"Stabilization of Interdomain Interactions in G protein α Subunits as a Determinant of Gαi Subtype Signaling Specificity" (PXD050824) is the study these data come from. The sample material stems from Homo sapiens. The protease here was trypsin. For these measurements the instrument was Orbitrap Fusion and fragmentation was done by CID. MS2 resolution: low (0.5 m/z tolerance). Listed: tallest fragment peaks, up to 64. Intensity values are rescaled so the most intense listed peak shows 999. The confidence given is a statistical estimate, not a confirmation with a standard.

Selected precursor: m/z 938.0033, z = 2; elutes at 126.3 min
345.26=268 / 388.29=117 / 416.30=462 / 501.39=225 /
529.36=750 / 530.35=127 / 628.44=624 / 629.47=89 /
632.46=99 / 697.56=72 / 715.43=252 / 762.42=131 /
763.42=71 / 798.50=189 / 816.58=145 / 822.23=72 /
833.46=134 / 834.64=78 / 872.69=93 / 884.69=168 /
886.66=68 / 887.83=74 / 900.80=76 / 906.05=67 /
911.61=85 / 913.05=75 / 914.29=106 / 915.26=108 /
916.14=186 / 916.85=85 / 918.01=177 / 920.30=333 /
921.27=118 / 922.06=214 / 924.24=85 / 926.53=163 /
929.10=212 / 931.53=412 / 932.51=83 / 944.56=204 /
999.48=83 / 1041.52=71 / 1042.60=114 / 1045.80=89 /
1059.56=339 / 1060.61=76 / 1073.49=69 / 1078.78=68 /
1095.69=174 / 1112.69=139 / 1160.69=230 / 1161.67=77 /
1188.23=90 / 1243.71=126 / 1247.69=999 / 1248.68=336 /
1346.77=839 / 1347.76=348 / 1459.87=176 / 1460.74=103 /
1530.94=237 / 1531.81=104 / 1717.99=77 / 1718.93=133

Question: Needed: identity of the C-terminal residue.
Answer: Arginine (R).

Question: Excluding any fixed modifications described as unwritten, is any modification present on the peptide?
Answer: Yes. Reportable: a TMT 6/10/11-plex tag on the N-terminus.

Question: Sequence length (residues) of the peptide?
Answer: Its length is 15 residues.

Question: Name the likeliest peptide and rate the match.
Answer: [+229.1629]-DAIVSTQPAMMVNLR (very high, 99%)

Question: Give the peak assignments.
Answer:
- b1, 345.26
- a2, 388.29
- b2, 416.30
- y4 or a3, 501.39
- b3, 529.36
- b4, 628.44
- b4 13C, 629.47
- y5, 632.46
- b5-H2O, 697.56
- b5, 715.43
- y6, 763.42
- b6-H2O, 798.50
- b6, 816.58
- b7-H2O, 926.53
- prec-H2O 2+, 929.10
- y8, 931.53
- y8 13C, 932.51
- b7, 944.56
- y9-NH3, 1042.60
- y9, 1059.56
- y9 13C, 1060.61
- b9-NH3, 1095.69
- b9, 1112.69
- y10, 1160.69
- y10 13C, 1161.67
- b10, 1243.71
- y11, 1247.69
- y11 13C, 1248.68
- y12, 1346.77
- y12 13C, 1347.76
- y13, 1459.87
- y13 13C, 1460.74
- y14, 1530.94
- y14 13C, 1531.81

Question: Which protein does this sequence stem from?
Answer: Phospholipid transfer protein C2CD2L (C2CD2L, O14523), residues 244 to 258.

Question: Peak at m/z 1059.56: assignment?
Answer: mz=1059.56; ion=y9; description=the last 9 residues (QPAMMVNLR), charge 1+

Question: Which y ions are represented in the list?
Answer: y5, y6, y8, y9, y10, y11, y12, y13 and y14.